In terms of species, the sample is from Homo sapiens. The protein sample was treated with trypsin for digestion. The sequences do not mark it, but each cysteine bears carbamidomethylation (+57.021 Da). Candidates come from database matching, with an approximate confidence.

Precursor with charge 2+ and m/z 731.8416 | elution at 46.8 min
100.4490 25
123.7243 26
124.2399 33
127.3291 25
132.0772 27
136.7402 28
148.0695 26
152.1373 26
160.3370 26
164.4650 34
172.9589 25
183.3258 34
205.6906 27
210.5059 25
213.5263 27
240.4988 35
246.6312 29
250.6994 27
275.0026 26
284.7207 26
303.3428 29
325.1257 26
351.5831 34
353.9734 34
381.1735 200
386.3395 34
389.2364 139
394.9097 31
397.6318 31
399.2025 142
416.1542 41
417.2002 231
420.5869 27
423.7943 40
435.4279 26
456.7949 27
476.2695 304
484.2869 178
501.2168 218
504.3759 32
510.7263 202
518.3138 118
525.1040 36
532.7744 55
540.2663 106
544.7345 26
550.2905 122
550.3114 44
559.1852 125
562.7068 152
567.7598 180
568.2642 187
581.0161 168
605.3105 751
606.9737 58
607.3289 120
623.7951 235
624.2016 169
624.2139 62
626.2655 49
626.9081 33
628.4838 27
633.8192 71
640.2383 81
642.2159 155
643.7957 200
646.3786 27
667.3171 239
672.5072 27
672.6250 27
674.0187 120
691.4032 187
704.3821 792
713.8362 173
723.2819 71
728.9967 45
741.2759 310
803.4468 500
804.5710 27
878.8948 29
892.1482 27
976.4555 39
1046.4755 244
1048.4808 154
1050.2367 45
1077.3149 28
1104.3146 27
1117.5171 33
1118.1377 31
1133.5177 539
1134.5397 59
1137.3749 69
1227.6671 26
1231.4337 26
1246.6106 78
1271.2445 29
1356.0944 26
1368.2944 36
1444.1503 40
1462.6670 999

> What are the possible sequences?
#1 ESLSY[Phospho]VVESIEK (0.99)

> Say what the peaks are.
y3 = 389.2364, y4 = 476.2695, y5 = 605.3105, y6 = 704.3821, y7 = 803.4468, y8 = 1046.4755, y9 = 1133.5177, y10 = 1246.6106, y10^2 = 623.7951, y11^2 = 667.3171, b4 = 417.2002, b5-18 = 642.2159, b6-18 = 741.2759, precursor = 1462.6670

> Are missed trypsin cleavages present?
No missed cleavages.